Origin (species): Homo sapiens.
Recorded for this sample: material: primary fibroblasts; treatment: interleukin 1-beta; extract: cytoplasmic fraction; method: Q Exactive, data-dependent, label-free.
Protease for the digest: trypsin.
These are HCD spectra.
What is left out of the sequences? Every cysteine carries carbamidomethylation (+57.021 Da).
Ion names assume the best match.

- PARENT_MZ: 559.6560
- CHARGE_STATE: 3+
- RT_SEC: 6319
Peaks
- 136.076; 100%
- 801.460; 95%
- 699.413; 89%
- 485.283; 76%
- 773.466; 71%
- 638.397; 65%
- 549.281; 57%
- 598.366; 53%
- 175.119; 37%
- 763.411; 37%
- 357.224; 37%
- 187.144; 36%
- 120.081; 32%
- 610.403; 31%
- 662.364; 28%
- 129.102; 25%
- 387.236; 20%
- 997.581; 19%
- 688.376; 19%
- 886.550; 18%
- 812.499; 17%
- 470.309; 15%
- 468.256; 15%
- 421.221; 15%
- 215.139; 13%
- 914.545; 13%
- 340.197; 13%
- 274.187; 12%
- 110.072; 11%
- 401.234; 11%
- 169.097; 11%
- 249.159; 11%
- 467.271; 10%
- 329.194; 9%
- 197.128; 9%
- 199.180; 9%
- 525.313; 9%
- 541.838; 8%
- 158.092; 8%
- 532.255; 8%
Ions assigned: 136.08 = immonium Y; 158.09 = y1-17; 169.10 = int. PA; 175.12 = y1; 187.14 = int. LT-28; 197.13 = int. LT-18; 215.14 = int. LT; 274.19 = y2; 340.20 = b3-17; 357.22 = b3; 401.23 = b7^2; 421.22 = y3; 470.31 = b4; 485.28 = y4-64; 532.26 = y4-17; 549.28 = y4; 598.37 = y5-64; 610.40 = a6; 638.40 = b6; 662.36 = y5; 699.41 = y6-64; 763.41 = y6; 773.47 = a7; 801.46 = b7; 812.50 = y7-64; 886.55 = a8; 914.55 = b8; 997.58 = b9-18
Plausible peptides:
1) ISRLPAYLTIQM(ox)VR: 99%
Modified residues: oxidation on M12
Formula: C75H129N21O20S
Matched intensity: 85%
Bonds covered: 10 of 13